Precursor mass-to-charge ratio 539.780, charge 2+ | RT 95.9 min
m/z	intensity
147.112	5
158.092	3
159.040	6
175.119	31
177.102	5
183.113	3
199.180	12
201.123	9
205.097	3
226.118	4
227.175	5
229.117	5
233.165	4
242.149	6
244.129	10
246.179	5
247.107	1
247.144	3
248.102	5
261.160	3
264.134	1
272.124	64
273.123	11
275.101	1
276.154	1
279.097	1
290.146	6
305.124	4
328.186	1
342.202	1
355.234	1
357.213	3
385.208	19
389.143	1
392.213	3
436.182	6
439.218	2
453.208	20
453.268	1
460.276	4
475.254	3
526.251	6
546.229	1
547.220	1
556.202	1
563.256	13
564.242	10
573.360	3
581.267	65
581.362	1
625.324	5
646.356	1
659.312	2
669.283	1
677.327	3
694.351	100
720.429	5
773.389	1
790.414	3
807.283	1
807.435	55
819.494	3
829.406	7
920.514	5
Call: [+43.0058]-DILIQYDR
Certainty: probable
Modified residues: carbamylation on the N-terminus; Elemental formula: C47H75N13O16; Calculated monoisotopic mass: 1077.5455 Da; Explained intensity: 77%; Residues whose order the peaks leave open: none
Peak labels: 175.119 y1, 290.146 y2, 453.208 y3, 581.267 y4, 694.351 y5, 807.435 y6, 920.514 y7, 159.040 b1, 272.124 b2, 385.208 b3, 158.092 y1-17, 436.182 y3-17, 563.256 y4-18, 564.242 y4-17, 677.327 y5-17, 790.414 y6-17, 244.129 a2, 357.213 a3, 199.180 IL-28 internal, 227.175 IL internal, 242.149 IQ internal, 279.097 YD internal, 355.234 LIQ internal

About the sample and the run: Organism of origin: Rattus norvegicus. The sample: material: beta cell line (insulinoma cells); extract: anti-FLAG co-immunoprecipitate, on-bead tryptic digest. Proteolytic enzyme: trypsin. Instrument: Q Exactive, HCD.